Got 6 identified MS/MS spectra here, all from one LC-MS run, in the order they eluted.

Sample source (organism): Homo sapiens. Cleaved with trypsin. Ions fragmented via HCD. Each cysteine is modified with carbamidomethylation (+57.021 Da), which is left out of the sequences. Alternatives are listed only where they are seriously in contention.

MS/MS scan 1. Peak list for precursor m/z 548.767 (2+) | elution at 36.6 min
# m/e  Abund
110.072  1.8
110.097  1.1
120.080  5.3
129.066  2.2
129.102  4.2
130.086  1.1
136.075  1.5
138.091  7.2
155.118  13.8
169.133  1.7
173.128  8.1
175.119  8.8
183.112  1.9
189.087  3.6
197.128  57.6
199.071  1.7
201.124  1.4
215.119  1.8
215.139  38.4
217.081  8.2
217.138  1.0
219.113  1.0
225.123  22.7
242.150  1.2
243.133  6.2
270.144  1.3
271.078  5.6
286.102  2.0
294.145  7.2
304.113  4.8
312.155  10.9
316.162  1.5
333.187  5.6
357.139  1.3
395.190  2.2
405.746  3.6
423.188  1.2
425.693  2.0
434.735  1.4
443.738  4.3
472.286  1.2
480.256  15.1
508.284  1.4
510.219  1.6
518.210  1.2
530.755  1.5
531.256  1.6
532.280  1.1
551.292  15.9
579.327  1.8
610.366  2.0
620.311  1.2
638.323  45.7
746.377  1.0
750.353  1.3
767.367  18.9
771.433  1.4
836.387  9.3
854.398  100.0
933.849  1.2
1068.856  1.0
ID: [Acetyl]-SISESAFSAR
Confidence: high, 99%
Next best: none found
Modified residues: acetylation on the N-terminus | Share of listed intensity explained: 70%
Peak assignments: 854.398 = y8, 638.323 = y6, 215.139 = a2, 225.123 = b2-H2O, 767.367 = y7, 551.292 = y5, 480.256 = y4, 312.155 = b3-H2O, 836.387 = y8-H2O, 175.119 = y1, 217.081 = SE internal, 173.128 = IS-CO internal, 243.133 = b2, 333.187 = y3, 120.080 = imm F, 304.113 = SES internal, 189.087 = SE-CO internal, 286.102 = SES-H2O internal, 183.112 = IS-H2O internal, 199.071 = SE-H2O internal, 316.162 = y3-NH3, 201.124 = IS internal, 620.311 = y6-H2O, 219.113 = AF internal

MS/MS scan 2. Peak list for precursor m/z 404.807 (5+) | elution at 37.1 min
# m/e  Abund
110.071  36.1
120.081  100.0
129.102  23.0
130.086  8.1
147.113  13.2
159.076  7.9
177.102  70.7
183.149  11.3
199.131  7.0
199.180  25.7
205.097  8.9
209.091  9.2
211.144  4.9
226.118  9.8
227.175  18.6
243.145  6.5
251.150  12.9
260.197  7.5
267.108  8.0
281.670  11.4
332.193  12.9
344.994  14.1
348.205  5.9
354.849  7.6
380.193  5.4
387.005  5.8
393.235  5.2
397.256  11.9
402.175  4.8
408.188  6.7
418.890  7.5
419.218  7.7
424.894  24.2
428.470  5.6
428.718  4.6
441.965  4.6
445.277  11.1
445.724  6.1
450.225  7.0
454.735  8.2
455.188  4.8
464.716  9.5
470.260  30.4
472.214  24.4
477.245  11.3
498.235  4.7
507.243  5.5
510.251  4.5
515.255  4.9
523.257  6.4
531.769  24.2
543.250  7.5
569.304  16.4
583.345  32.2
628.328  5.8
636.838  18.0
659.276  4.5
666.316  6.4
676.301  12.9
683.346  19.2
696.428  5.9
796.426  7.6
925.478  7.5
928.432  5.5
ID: GFNKNDAPLHEINGDHLK selected as M+1
Confidence: fairly high, 90%
Next best: none found
Modified residues: none | Share of listed intensity explained: 64%
Peak assignments: 120.081 = imm F, 177.102 = a2, 110.071 = imm H, 472.214 = NKND internal, 531.769 = y9++, 424.894 = y11+++, 129.102 = y1-H2O, 683.346 = y6, 636.838 = y11++, 569.304 = y5, 147.113 = y1, 251.150 = LH internal, 676.301 = b6, 397.256 = y3, 477.245 = PLHE internal, 183.149 = PL-CO internal, 205.097 = b2, 130.086 = y1-NH3, 267.108 = HE internal, 796.426 = y7, 354.849 = y9+++, 260.197 = y2, 925.478 = y8, 199.131 = y3++, 243.145 = NK internal, 666.316 = y6-NH3, 523.257 = y9-NH3++, 348.205 = PLH internal, 628.328 = y11-NH3++, 928.432 = b17-NH3++, 380.193 = LHE internal, 211.144 = PL internal, 659.276 = b6-NH3

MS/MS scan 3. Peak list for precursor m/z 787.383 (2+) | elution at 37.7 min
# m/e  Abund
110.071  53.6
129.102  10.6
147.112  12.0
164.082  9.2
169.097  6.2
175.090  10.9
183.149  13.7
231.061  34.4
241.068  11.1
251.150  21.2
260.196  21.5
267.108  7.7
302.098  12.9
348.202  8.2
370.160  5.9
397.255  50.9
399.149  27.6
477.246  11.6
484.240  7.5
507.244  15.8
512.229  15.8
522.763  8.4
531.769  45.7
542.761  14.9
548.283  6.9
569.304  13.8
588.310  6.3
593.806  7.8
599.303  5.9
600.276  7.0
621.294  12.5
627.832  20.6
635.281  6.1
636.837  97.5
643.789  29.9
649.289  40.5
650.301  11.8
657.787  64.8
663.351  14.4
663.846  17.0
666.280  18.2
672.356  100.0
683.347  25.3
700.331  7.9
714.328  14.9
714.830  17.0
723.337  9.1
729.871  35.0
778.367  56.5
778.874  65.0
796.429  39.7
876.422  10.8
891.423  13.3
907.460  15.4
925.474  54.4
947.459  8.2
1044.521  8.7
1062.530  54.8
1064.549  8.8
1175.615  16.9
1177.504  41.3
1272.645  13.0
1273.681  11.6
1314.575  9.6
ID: N[Deamidated]DAPLHEINGDHLK
Confidence: high, 99%
Next best: none found
Modified residues: deamidation on N1 | Share of listed intensity explained: 79%
Peak assignments: 672.356 = y12++, 636.837 = y11++, 778.874 = p-NH3++, 657.787 = b12++, 1062.530 = y9, 925.474 = y8, 110.071 = imm H, 397.255 = y3, 531.769 = y9++, 1177.504 = b11, 649.289 = b6, 796.429 = y7, 729.871 = y13++, 231.061 = b2, 399.149 = b4, 683.347 = y6, 260.196 = y2, 251.150 = LH internal, 627.832 = y11-H2O++, 714.830 = b13++ M+1, 663.846 = y12-NH3++, 1175.615 = y10, 512.229 = b5, 907.460 = y8-H2O, 714.328 = b13++, 663.351 = y12-H2O++, 569.304 = y5, 891.423 = b8, 302.098 = b3, 621.294 = a6, 147.112 = y1, 477.246 = PLHE internal, 129.102 = y1-H2O, 1314.575 = b12, 1044.521 = y9-H2O, 522.763 = y9-H2O++, 348.202 = PLH internal, 267.108 = HE internal, 484.240 = a5, 588.310 = y10++, 169.097 = AP internal

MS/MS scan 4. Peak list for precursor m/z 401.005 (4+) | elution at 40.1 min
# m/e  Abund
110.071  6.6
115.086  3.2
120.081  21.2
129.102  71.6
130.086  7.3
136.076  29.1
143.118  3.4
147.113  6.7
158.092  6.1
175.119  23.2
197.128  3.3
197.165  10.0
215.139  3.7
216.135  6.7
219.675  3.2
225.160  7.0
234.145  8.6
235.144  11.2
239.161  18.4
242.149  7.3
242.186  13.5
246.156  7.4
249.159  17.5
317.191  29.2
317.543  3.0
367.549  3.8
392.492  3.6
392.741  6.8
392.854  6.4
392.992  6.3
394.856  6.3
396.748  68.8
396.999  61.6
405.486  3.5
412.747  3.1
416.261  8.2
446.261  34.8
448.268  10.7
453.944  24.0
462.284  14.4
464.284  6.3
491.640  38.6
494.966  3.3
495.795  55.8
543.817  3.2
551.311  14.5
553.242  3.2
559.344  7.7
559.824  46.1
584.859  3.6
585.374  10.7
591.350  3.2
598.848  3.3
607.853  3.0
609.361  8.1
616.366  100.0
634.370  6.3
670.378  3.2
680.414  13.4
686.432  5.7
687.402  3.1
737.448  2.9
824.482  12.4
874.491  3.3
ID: KLKLQVTRAFVAAR
Confidence: high, 99%
Next best: none found
Modified residues: none | Share of listed intensity explained: 63%
Peak assignments: 616.366 = y11++, 396.748 = p-NH3++++, 396.999 = p-NH3++++ M+1, 495.795 = y9++, 559.824 = y10++, 491.640 = y13+++, 446.261 = y8++, 317.191 = y3, 453.944 = y12+++, 175.119 = y1, 120.081 = imm F, 551.311 = y10-NH3++, 242.186 = b2, 680.414 = y12++, 416.261 = y4, 246.156 = y2, 242.149 = LQ internal, 225.160 = b2-NH3, 634.370 = y6, 158.092 = y1-NH3, 584.859 = b10-NH3++, 874.491 = y8-NH3, 607.853 = y11-NH3++

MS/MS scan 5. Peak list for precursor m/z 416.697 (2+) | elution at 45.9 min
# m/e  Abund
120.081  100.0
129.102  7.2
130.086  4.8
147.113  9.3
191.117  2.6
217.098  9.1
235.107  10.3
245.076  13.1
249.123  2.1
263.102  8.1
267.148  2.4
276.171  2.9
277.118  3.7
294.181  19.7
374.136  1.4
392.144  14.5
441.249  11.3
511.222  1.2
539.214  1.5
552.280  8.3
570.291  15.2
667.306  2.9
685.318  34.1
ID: FDEFFK
Confidence: high, 99%
Next best: none found
Modified residues: none | Share of listed intensity explained: 95%
Peak assignments: 120.081 = imm F, 685.318 = y5, 294.181 = y2, 570.291 = y4, 392.144 = b3, 245.076 = DE internal, 441.249 = y3, 235.107 = a2, 147.113 = y1, 552.280 = y4-H2O, 263.102 = b2, 129.102 = y1-H2O, 130.086 = y1-NH3, 277.118 = EF internal, 276.171 = y2-H2O, 667.306 = y5-H2O, 249.123 = EF-CO internal, 539.214 = b4, 374.136 = b3-H2O

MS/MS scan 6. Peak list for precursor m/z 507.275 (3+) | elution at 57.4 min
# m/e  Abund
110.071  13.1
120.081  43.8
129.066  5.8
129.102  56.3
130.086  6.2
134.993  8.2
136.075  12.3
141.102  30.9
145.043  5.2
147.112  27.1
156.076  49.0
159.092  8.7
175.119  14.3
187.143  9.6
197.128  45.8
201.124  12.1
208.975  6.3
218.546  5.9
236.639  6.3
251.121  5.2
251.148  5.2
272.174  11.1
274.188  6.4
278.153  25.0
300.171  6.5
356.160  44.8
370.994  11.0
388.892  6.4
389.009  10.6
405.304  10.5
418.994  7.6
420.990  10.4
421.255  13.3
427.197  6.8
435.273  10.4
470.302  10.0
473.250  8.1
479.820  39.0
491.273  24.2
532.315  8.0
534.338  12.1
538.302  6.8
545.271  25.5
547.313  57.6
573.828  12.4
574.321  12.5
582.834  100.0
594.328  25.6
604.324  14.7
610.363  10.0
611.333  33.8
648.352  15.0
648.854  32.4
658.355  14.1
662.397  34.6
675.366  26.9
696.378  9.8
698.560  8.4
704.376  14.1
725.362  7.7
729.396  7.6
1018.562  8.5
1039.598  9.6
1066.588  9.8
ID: [Gln->pyro-Glu]-QIMALRVMTSKMK
Confidence: high, 99%
Next best: none found
Modified residues: cyclisation to pyroglutamate on the N-terminus | Share of listed intensity explained: 40%
Peak assignments: 582.834 = y10++, 547.313 = y9++, 129.102 = y1-H2O, 197.128 = a2, 356.160 = b3, 147.112 = y1, 594.328 = y5, 278.153 = y2, 648.352 = y11++, 574.321 = y10-NH3++, 573.828 = y10-H2O++, 696.378 = b6, 725.362 = y6, 427.197 = b4, 538.302 = y9-H2O++, 388.892 = y10+++, 130.086 = y1-NH3